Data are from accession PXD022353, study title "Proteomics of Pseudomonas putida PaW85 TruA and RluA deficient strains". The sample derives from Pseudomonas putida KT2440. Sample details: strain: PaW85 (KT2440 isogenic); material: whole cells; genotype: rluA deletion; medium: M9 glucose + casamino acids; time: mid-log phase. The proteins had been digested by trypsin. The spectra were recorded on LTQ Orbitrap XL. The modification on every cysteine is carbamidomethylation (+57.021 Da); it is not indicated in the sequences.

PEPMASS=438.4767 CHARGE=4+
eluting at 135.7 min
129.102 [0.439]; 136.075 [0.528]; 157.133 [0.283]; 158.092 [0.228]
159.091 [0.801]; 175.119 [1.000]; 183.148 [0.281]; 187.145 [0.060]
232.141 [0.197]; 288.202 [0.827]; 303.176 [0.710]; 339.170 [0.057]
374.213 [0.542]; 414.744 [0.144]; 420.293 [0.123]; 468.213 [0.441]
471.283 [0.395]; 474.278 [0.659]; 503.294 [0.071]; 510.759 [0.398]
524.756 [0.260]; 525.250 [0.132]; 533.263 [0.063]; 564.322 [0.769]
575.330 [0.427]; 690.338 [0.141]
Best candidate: NRKYDEELQTWLR (0.99)
Modified residues: none; Chemical formula: C77H119N23O24; Mass error: -1.2 ppm; Cleavages seen: 7 of 12; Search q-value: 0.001; Protein match: Chaperone SurA (surA, Q88QT4); Position in protein: 395-407; Species: Pseudomonas putida; Precursor neutral mass: 1749.878 Da
Fragment annotation:
175.119	y1
288.202	y2
474.278	y3
575.330	y4
339.170	b5^2
468.213	b7^2
524.756	b8^2
158.092	y1-NH3
136.075	immonium Y
159.091	immonium W